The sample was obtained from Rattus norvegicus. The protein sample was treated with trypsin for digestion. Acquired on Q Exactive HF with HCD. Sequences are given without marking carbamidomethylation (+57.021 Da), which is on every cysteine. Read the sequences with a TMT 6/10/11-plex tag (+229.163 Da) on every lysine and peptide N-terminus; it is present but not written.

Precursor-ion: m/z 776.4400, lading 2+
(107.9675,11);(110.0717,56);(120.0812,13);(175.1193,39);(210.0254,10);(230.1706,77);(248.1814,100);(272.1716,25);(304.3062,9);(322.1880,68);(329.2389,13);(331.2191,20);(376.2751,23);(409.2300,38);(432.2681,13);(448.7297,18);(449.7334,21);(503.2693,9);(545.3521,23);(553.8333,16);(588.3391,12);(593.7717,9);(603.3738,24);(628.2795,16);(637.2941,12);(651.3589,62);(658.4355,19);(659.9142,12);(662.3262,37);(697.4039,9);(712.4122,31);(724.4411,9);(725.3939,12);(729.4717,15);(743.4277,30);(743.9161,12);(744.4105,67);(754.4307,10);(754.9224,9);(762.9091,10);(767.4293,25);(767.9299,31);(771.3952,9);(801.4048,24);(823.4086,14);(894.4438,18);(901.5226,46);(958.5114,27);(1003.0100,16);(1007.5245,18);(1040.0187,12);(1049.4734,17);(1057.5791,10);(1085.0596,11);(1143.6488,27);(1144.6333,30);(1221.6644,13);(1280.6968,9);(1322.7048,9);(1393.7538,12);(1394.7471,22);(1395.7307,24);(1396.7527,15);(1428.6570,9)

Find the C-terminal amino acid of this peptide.
That is arginine (R).

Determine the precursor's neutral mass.
That works out to 1550.865 Da: (m/z − 1.00728) × 2.

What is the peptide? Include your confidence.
{"TTLLAGDIEHPR": "99%"}

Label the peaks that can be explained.
Imm-H 110.0717; y1 175.1193; intact tag 230.1706; y2 272.1716; b1 331.2191; y3 409.2300; b2 432.2681; b3 545.3521; y5 651.3589; b4 658.4355; b5 729.4717; parent-H2O++ 767.4293; parent-NH3++ 767.9299; y7 823.4086; y8 894.4438; b7 901.5226; y9 1007.5245; b9 1143.6488; y11 1221.6644; b10 1280.6968
Another precursor seems to contribute: DSAWGTSDHSVSQPIMVQR [z=3] - b3 503.2693; y6 743.4277; y8 958.5114; b8 1049.4734; y9 1057.5791